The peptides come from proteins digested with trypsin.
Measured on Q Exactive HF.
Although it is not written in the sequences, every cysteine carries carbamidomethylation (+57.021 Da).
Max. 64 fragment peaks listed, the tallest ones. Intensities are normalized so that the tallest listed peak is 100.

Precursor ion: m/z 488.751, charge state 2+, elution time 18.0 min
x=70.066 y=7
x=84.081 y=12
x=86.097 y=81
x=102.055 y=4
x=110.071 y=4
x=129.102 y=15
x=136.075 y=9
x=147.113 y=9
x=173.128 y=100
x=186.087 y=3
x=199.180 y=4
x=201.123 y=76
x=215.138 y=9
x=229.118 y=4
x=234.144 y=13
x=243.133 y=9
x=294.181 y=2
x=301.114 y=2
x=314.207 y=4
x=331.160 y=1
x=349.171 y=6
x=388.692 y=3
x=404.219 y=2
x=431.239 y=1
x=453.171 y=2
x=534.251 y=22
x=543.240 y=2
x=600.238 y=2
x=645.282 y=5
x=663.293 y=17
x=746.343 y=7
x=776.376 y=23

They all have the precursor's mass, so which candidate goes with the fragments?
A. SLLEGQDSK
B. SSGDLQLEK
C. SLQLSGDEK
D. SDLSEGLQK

A, sequence SLLEGQDSK. The b and y ion matches total 9 for A, 1 for B, 4 for C and 1 for D.

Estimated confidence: firm, 99%
Explained peaks: 84.081 imm. K-NH3; 86.097 imm. L/I; 102.055 imm. E; 129.102 y1-H2O+; 147.113 y1+; 173.128 a2+; 186.087 internal GQ; 201.123 b2+; 215.138 internal LE-CO; 234.144 y2+; 243.133 internal LE; 301.114 internal GQD; 314.207 b3+; 331.160 y3-H2O+; 349.171 y3+; 388.692 y7++; 534.251 y5+; 645.282 y6-H2O+; 663.293 y6+; 776.376 y7+